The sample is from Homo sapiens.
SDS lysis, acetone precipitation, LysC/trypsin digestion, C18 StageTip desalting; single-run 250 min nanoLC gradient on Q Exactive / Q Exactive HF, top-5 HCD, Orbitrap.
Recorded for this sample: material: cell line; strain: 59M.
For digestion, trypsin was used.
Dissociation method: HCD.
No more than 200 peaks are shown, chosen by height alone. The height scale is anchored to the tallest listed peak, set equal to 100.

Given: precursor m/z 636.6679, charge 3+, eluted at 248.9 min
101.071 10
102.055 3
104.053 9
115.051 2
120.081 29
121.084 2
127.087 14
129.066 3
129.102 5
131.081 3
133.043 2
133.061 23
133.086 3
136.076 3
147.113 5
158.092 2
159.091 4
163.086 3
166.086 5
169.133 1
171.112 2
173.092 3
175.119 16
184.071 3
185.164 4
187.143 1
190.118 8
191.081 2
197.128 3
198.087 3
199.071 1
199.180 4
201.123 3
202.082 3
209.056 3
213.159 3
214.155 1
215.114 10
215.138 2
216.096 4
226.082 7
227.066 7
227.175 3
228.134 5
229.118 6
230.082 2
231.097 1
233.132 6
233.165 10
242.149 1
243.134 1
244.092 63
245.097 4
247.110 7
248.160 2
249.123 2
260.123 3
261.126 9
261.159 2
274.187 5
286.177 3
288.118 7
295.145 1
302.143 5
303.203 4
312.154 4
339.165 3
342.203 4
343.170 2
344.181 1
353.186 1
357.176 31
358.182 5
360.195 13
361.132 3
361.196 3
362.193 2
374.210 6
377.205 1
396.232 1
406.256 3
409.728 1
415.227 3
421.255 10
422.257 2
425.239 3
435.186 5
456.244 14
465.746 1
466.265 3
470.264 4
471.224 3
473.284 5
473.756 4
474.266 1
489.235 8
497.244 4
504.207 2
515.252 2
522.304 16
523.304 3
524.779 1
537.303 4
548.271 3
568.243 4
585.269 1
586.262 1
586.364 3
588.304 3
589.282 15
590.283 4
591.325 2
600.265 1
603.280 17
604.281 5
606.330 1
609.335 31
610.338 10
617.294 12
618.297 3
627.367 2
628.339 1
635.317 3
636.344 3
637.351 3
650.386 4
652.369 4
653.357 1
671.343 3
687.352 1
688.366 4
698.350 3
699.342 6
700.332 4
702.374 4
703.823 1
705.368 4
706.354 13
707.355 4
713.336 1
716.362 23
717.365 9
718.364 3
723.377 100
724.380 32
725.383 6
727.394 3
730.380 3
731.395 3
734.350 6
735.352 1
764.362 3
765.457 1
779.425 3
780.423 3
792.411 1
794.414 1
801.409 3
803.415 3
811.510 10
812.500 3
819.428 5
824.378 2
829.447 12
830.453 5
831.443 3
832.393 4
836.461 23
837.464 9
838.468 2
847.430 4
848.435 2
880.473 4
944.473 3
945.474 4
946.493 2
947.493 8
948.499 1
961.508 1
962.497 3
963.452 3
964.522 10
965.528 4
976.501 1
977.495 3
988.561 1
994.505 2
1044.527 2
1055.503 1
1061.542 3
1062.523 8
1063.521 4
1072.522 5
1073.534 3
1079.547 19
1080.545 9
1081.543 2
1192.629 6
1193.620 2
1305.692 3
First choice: DQLVM[Oxidation]LLDQINSTFVR
Estimated confidence: high
Formula: C83H138N22O27S
Calculated mass: 1906.9822 Da
Precursor mass error: -0.2 ppm
Explained intensity: 66%
Backbone bonds with an ion: 14 of 15
Precursor neutral mass: 1906.982 Da
Order taken from the database: D1-Q2
Fragment matches: 101.07 immonium Q, 104.05 immonium M, 120.08 immonium F, 121.08 immonium F M+1, 158.09 y1-NH3+, 175.12 y1+, 184.07 int NS-H2O, 185.16 int LV-CO, 199.18 int LL-CO, 201.12 int LD-CO, 202.08 int NS, 213.16 int LV, 214.16 int QL-CO, 216.10 a2+, 226.08 b2-H2O+, 227.07 b2-NH3+, 227.18 int LL, 228.13 int IN, 229.12 int LD, 233.13 int M[Oxidation]L-CO, 242.15 int QL, 244.09 b2+, 245.10 b2+ M+1, 247.11 int VM[Oxidation], 249.12 int TF, 261.13 int M[Oxidation]L, 274.19 y2+, 339.17 b3-H2O+, 342.20 int LLD, 353.19 y6-H2O++, 357.18 b3+, 358.18 b3+ M+1, 360.20 int LVM[Oxidation], 361.20 int LVM[Oxidation] M+1, 362.19 y6++, 374.21 int M[Oxidation]LL, 409.73 y7-H2O++, 421.26 y3+, 422.26 y3+ M+1, 456.24 b4+, 473.76 y8-H2O++, 489.24 int M[Oxidation]LLD, 522.30 y4+, 523.30 y4+ M+1, 585.27 b5-H2O+, 588.30 y10-NH3++, 591.33 y5-H2O+, 603.28 b5+, 604.28 b5+ M+1, 609.34 y5+, 610.34 y5+ M+1, 652.37 b6-CH4SO+, 653.36 y11++, 688.37 a6+, 698.35 b6-H2O+, 699.34 b6-NH3+, 705.37 y6-H2O+, 706.35 y6-NH3+, 707.36 y6-NH3+ M+1, 716.36 b6+, 717.37 b6+ M+1, 718.36 b6+ M+2, 723.38 y6+, 724.38 y6+ M+1, 725.38 y6+ M+2, 819.43 y7-NH3+, 829.45 b7+, 830.45 b7+ M+1, 836.46 y7+, 837.46 y7+ M+1, 838.47 y7+ M+2, 880.47 b8-CH4SO+, 944.47 b8+, 947.49 y8-NH3+, 948.50 y8-NH3+ M+1, 964.52 y8+, 965.53 y8+ M+1, 1055.50 b9-NH3+, 1061.54 y9-H2O+, 1062.52 y9-NH3+, 1063.52 y9-NH3+ M+1, 1072.52 b9+, 1073.53 b9+ M+1, 1079.55 y9+, 1080.55 y9+ M+1, 1081.54 y9+ M+2, 1192.63 y10+